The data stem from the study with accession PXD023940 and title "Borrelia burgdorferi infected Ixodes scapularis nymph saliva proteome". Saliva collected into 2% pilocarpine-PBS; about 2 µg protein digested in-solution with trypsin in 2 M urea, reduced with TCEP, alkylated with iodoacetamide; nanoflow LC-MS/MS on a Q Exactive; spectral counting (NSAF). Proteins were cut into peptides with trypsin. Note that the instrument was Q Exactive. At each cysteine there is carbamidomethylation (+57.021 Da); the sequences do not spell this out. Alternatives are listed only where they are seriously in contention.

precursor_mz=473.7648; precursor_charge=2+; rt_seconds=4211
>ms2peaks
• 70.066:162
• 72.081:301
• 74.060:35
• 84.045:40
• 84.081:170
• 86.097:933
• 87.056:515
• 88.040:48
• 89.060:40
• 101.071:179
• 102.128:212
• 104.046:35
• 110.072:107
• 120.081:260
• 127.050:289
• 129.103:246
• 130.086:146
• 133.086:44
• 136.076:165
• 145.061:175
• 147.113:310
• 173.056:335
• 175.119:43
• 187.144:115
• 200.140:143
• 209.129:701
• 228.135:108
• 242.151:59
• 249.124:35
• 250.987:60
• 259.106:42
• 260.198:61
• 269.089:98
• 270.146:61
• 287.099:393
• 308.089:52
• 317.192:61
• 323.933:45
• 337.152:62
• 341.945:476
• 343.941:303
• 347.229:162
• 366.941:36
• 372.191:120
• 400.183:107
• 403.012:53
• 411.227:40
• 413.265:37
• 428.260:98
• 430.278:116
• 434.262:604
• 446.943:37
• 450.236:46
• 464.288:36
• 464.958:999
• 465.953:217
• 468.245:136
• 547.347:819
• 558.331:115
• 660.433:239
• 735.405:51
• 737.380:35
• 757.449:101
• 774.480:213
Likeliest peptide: GDNLLSSLK
Match confidence: 99%
Mods: none
Chemical formula: C40H71N11O15
Theoretical neutral mass: 945.5131 Da
Error: +2.0 ppm
Intensity explained: 48%
Taxon: Ixodes scapularis
Residues the ladder does not order: G1-D2
Interpreted peaks: 84.081 is imm(K-NH3) | 86.097 is imm(L/I) | 87.056 is imm(N) | 88.040 is imm(D) | 129.103 is y1-H2O | 130.086 is y1-NH3 | 145.061 is a2 | 147.113 is y1 | 173.056 is b2 | 259.106 is a3 | 260.198 is y2 | 269.089 is b3-H2O | 287.099 is b3 | 347.229 is y3 | 372.191 is a4 | 400.183 is b4 | 434.262 is y4 | 547.347 is y5 | 660.433 is y6 | 757.449 is y7-NH3 | 774.480 is y7